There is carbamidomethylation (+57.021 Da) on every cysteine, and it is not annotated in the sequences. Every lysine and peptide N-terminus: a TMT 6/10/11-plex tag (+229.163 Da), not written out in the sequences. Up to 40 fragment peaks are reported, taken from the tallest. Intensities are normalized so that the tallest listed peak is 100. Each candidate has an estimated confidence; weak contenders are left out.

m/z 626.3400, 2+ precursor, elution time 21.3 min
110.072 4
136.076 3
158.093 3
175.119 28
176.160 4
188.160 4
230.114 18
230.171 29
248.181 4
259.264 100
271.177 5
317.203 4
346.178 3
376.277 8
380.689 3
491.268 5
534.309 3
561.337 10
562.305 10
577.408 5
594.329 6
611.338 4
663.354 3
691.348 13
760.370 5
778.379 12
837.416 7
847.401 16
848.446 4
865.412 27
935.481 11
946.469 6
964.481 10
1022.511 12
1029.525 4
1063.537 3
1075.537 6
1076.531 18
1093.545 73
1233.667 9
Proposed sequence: SSSAESSVIR
Confidence in the match: 99%
Molecular formula: C48[13C]4H91N14[15N]O20; Matched intensity: 42%; Bond coverage: 9 of 9; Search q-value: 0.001; Protein match: Lon protease 1 (lon1, P37945); Neutral mass: 1250.665 Da; Cleavage: one end was not made by the enzyme; Order taken from the database: none
Interpreted peaks:
  175.119 y1
  561.337 y5
  848.446 y8
  935.481 y9
  317.203 b1
  491.268 b3
  562.305 b4
  691.348 b5
  778.379 b6
  865.412 b7
  964.481 b8
  158.093 y1-NH3
  271.177 y2-NH3
  760.370 b6-H2O
  847.401 b7-H2O
  946.469 b8-H2O
  534.309 a4
  663.354 a5
  837.416 a7
  230.171 intact tag

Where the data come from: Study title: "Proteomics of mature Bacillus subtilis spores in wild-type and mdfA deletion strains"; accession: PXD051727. The specimen is from Bacillus subtilis PY79. Conditions of this sample: strain: PY79; material: mature spores; extract: high pH reversed-phase peptide fraction; fraction: 1. Proteins were subjected to digestion with trypsin. Instrument for these spectra: Orbitrap Fusion.